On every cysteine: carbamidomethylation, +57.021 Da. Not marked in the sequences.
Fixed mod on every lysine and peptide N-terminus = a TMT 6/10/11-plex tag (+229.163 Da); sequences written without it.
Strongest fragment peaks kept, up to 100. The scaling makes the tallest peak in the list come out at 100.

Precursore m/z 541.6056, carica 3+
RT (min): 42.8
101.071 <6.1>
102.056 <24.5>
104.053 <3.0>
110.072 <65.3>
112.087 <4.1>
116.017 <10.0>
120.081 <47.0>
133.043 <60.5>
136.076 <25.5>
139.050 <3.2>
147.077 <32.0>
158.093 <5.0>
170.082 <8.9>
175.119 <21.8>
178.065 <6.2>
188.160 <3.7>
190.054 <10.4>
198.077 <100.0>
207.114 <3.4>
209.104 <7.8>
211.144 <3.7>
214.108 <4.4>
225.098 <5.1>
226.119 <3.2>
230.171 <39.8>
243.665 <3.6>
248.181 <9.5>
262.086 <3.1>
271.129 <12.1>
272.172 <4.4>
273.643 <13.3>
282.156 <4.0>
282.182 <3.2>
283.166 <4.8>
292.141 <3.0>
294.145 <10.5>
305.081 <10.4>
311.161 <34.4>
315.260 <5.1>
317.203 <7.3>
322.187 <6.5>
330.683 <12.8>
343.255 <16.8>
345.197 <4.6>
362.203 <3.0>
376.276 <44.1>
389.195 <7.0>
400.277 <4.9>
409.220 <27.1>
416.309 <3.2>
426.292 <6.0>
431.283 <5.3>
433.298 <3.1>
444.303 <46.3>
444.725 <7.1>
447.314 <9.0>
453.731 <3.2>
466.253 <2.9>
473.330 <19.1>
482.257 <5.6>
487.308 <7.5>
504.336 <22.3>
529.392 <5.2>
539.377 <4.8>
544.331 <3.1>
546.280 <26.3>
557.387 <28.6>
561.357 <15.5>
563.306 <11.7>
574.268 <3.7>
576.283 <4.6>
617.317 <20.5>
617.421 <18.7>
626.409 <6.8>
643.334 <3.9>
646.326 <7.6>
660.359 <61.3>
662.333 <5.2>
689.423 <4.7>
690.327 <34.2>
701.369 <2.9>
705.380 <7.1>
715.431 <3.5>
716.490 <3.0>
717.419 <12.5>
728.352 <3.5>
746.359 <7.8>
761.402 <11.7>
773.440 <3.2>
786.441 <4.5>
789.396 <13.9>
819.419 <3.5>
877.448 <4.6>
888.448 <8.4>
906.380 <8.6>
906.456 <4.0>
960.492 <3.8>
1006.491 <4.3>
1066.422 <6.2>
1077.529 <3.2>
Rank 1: LTICCEAHSFR (99%)
Formula: C66[13C]4H112N19[15N]O20S2 | Error: +2.6 ppm | Explained intensity: 41% | Bond coverage: 10 of 10 | From protein: Galectin (lgals9l3, I3KBZ5) | Observed mass: 1621.795 Da | Cleavage: one end was not made by the enzyme | Order taken from the database: none
Explained peaks: y1 at 175.12; y2 at 322.19; y3 at 409.22; y4 at 546.28; y4^2+ at 273.64; y5 at 617.32; y6 at 746.36; y8 at 1066.42; b1 at 343.26; b2 at 444.30; b3 at 557.39; b4 at 717.42; b5 at 877.45; b6 at 1006.49; b7 at 1077.53; y1-17 at 158.09; y6-18 at 728.35; b2-18 at 426.29; b3-18 at 539.38; a1 at 315.26; a2 at 416.31; a3 at 529.39; a4 at 689.42; immonium E at 102.06; immonium H at 110.07; immonium R-17 at 112.09; immonium F at 120.08; immonium C(cam) at 133.04; cleaved tag at 230.17

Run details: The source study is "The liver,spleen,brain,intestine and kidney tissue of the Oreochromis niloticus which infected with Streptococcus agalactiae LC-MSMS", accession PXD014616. The sample material stems from Oreochromis niloticus niloticus. Protein cleavage by trypsin. The measurements used Q Exactive as the mass spectrometer and HCD for fragmentation.